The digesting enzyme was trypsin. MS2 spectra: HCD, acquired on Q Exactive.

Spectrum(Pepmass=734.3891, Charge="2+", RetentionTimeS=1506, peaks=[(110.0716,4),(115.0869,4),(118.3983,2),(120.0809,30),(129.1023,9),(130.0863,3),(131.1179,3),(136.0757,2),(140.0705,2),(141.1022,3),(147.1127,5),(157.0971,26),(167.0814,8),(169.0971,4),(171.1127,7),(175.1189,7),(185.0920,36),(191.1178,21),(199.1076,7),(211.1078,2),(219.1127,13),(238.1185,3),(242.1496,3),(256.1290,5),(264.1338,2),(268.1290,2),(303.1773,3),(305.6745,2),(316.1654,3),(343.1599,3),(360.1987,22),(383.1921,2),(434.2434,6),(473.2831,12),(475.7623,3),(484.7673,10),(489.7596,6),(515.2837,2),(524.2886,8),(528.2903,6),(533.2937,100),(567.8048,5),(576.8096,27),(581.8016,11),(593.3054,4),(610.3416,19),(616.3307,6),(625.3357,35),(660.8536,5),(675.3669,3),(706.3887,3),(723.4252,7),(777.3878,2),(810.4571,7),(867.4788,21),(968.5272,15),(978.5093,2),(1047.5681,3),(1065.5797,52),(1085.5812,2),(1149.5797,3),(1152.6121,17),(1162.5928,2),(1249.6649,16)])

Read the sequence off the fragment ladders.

Precursor m/z 734.3891 at 2+ works out to 1466.764 Da neutral mass.

From the C-terminus, the y series, with water plus one proton (19.018) as its origin:
y1 175.1189: +156.1011 = R
y ion 303.1773: +128.0584 = tentatively Q, or A + G, order unknown
y ion 360.1987: +57.0214 = G
y ion 473.2831: +113.0844 = L/I
y ion 610.3416: +137.0585 = H
y ion 723.4252: +113.0836 = L/I
y ion 810.4571: +87.0319 = S
y ion 867.4788: +57.0217 = G
y ion 968.5272: +101.0484 = T
y ion 1065.5797: +97.0525 = P
y ion 1152.6121: +87.0324 = S
y ion 1249.6649: +97.0528 = P
End of the y ladder to MH+: 218.11 = tentatively A + F, order unknown

The b series goes from the N-terminus, and its starting value is a proton (1.007):
b2 219.1127: +218.1054 = tentatively A + F, order unknown
b3 316.1654: +97.0527 = P

Partial sequence: [218.1054]PSPTGSLHLG[128.0584]R. Leu and Ile weigh the same, so both are written L.

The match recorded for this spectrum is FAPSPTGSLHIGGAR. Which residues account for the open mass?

218.1054 Da is FA, whose residues add up to 218.106.
128.0584 Da is GA, whose residues add up to 128.059.
Calculated mass 1466.763 Da; observed 1466.764 Da.

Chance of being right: 0.99
Peak annotations:
175.1189	y1
303.1773	y3
360.1987	y4
473.2831	y5
610.3416	y6
723.4252	y7
810.4571	y8
867.4788	y9
434.2434	y9 2+
968.5272	y10
484.7673	y10 2+
1065.5797	y11
533.2937	y11 2+
1152.6121	y12
576.8096	y12 2+
1249.6649	y13
625.3357	y13 2+
660.8536	y14 2+
219.1127	b2
316.1654	b3
475.7623	y10-H2O 2+
1047.5681	y11-H2O
524.2886	y11-H2O 2+
567.8048	y12-H2O 2+
616.3307	y13-H2O 2+
191.1178	a2
141.1022	internal AP-CO
157.0971	internal PS-CO
167.0814	internal PS-H2O
169.0971	internal AP
171.1127	internal IG
185.0920	internal PS
199.1076	internal PT
238.1185	internal APS-H2O
256.1290	internal APS
343.1599	internal SPTG
383.1921	internal PSPT
593.3054	internal PTGSLH
110.0716	H immonium
120.0809	F immonium